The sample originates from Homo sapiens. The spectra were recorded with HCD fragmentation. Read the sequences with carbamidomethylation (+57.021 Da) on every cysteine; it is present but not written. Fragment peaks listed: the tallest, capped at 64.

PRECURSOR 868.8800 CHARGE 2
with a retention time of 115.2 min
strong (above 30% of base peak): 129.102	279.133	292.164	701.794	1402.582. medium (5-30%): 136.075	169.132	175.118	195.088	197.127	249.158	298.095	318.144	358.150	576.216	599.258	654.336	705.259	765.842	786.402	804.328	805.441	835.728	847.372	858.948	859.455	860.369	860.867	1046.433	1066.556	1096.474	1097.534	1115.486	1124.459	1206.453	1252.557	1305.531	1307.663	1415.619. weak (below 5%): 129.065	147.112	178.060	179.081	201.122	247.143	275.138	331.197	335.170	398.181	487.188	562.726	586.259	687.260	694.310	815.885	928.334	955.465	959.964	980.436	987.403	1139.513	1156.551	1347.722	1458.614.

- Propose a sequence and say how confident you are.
  (+43.01)-YKPVCNQVECHPY, very high

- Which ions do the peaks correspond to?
  279.13 (y2), 576.22 (y4), 705.26 (y5), 804.33 (y6), 1046.43 (y8), 1206.45 (y9), 1305.53 (y10), 1402.58 (y11), 701.79 (y11^2+), 765.84 (y12^2+), 335.17 (b2), 1458.61 (b11), 398.18 (y3-H2O), 687.26 (y5-H2O), 318.14 (b2-NH3), 179.08 (a1), 860.37 (p-NH3^2+), 599.26 (internal PVCNQ), 136.08 (Imm-Y), 860.87 (p-NH3^2+ iso1)

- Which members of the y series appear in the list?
  y2, y4, y5, y6, y8, y9, y10, y11 and y12.

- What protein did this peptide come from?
  Aldo-keto reductase family 1 member C1 (AKR1C1, Q04828), residues 184 to 196 (other genes whose proteins hold it: 3).

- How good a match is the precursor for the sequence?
  Against the calculated m/z of 868.8796, the error is +0.5 ppm.

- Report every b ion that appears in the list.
  b2 and b11.